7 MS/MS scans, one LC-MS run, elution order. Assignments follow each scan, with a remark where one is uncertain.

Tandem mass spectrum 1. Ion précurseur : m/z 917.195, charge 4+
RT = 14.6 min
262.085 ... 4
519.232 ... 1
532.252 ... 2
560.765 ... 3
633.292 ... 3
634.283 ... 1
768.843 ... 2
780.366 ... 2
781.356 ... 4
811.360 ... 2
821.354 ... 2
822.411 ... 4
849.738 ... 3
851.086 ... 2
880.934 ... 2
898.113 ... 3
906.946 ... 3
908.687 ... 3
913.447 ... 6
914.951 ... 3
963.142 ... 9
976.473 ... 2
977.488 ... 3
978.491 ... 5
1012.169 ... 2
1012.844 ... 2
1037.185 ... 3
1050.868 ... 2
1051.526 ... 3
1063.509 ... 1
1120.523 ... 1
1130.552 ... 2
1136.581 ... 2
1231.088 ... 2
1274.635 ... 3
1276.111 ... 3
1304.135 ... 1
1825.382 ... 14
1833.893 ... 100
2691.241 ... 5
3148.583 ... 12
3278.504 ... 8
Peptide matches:
1. LDRYQSYHTIYRNFINNLYQSSNRSVADVE, probability 60%
Assignments: 532.252 y5, 976.473 y9, 977.488 b15-NH3++, 978.491 y17++, 1063.509 b8

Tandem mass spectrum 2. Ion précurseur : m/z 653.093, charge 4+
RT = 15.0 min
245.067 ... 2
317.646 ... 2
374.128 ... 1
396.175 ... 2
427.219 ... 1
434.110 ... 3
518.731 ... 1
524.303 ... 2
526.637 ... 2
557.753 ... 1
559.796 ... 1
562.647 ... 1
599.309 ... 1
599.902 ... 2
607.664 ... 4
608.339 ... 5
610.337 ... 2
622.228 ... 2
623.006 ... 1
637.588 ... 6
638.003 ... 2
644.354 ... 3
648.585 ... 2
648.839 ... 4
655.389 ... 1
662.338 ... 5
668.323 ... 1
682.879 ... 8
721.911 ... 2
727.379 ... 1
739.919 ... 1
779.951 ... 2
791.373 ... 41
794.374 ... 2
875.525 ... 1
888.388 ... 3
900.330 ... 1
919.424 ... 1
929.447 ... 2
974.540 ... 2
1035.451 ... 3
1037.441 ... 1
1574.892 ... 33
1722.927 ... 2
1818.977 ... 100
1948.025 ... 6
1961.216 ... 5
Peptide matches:
1. RM(+15.99)TTGVEPM(+15.99)PLGIGLSHVVPKKDD, probability 60%
Assignments: 557.753 b10-H2O++, 648.585 prec-H2O++++, 648.839 prec-NH3++++, 662.338 b6, 682.879 y13++, 727.379 b7-CH4SO, 791.373 b7, 1035.451 b9, 1574.892 y15, 1818.977 y17, 1948.025 y18

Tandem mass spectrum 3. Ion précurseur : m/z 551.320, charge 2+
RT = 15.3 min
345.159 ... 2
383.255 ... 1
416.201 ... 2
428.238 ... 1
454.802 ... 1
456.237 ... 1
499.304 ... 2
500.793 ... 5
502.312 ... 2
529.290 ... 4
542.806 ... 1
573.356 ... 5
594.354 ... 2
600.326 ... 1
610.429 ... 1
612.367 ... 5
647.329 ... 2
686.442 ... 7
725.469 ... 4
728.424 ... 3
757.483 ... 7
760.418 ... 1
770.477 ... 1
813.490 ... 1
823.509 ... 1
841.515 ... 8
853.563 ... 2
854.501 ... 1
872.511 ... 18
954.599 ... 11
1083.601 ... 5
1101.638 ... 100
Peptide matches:
1. TKDAIAKLLE, probability 90%
Molecular formula: C49H88N12O16 | Calculated monoisotopic mass: 1100.6441 Da | From protein: glutamate--tRNA ligase (ears-1, Q23315) | Taxon: Caenorhabditis elegans
Assignments: 428.238 y8-NH3++, 529.290 b5, 542.806 prec-NH3++, 573.356 y5, 600.326 b6, 686.442 y6, 728.424 b7, 757.483 y7, 823.509 b8-H2O, 841.515 b8, 854.501 y8-H2O, 872.511 y8, 954.599 b9

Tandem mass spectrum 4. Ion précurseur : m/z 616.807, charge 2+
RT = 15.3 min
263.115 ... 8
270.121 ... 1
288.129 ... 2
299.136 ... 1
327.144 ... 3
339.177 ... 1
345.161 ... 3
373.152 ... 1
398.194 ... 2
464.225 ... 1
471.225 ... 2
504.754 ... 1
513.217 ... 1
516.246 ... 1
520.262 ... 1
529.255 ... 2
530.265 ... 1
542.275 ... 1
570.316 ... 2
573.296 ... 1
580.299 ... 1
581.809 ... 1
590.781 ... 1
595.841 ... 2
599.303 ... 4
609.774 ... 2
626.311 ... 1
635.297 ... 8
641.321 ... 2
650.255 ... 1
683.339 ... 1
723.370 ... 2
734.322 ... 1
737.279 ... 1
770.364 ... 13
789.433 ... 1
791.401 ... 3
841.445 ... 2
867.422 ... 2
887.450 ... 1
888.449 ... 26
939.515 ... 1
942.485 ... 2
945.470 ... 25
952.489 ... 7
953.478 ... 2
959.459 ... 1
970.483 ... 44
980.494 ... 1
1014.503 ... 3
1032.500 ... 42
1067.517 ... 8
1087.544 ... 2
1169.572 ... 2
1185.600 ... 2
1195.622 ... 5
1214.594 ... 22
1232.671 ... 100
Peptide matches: unidentified

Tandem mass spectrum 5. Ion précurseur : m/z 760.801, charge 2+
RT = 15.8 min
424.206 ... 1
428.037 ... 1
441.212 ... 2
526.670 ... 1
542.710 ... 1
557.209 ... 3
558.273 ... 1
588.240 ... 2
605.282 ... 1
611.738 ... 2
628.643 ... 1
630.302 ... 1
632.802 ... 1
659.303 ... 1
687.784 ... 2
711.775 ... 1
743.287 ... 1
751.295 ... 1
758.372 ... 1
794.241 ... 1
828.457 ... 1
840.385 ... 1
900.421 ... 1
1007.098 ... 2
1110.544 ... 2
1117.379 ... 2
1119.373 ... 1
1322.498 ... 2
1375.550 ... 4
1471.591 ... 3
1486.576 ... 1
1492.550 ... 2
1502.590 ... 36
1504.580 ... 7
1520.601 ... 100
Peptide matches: no confident match

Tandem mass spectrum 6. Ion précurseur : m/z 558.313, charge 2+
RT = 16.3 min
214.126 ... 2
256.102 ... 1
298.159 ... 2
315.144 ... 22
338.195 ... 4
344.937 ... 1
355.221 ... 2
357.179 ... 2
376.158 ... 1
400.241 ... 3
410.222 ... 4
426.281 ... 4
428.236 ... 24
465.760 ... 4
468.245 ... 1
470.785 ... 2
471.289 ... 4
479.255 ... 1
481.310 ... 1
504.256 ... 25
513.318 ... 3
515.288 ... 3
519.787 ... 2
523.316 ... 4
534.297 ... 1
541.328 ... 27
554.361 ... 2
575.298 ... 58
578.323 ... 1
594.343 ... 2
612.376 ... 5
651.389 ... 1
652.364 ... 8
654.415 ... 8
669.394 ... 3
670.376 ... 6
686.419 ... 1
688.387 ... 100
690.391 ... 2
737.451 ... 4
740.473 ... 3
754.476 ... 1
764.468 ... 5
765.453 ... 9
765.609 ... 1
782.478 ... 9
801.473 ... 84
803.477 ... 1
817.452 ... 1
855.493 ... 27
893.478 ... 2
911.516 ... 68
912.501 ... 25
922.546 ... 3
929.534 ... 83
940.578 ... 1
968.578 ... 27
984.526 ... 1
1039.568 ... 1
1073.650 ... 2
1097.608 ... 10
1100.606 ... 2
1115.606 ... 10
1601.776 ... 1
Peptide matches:
1. SVQILAKDLE, probability 98%
Molecular formula: C49H86N12O17 | Calculated monoisotopic mass: 1114.6234 Da | From protein: Mitochondrial Ribosomal Protein, Small (mrps-22, Q9U3Q0) | Taxon: Caenorhabditis elegans
Assignments: 523.316 b5-H2O, 541.328 b5, 575.298 y5, 612.376 b6, 670.376 y6-H2O, 688.387 y6, 740.473 b7, 801.473 y7, 855.493 b8, 911.516 y8-H2O, 912.501 y8-NH3, 929.534 y8, 940.578 a9, 968.578 b9

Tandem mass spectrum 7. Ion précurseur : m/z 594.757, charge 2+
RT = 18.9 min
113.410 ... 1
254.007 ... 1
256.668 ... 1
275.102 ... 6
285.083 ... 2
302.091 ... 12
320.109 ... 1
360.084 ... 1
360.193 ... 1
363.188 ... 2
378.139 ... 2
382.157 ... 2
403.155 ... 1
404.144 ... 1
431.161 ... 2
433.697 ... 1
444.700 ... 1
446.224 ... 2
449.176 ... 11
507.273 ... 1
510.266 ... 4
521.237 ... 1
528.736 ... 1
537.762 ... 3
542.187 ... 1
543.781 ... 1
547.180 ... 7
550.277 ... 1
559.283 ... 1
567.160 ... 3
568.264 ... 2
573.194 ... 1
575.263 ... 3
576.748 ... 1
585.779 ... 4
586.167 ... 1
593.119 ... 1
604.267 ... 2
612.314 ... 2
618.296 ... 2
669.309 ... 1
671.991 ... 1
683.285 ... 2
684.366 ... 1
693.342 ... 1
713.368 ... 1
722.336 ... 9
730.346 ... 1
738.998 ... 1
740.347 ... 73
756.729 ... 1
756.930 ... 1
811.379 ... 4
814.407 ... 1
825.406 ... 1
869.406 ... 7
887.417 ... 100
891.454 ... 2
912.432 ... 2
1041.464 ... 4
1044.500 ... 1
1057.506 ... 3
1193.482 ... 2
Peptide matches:
1. DWFFSKTEE, probability 95%
Molecular formula: C56H73N11O18 | Calculated monoisotopic mass: 1187.5135 Da | From protein: Keratin, type I cytoskeletal 17 (KRT17, Q04695) | Taxon: Homo sapiens
Assignments: 446.224 SKTE internal, 449.176 b3, 521.237 b8++, 528.736 y8-NH3++, 575.263 y5-H2O, 683.285 b5, 722.336 y6-H2O, 740.347 y6, 811.379 b6, 869.406 y7-H2O, 887.417 y7, 912.432 b7, 1041.464 b8

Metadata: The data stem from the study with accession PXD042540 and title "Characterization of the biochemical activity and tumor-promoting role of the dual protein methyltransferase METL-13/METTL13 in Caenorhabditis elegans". Organism of origin: Caenorhabditis elegans. Enzyme used for proteolysis: Glu-C.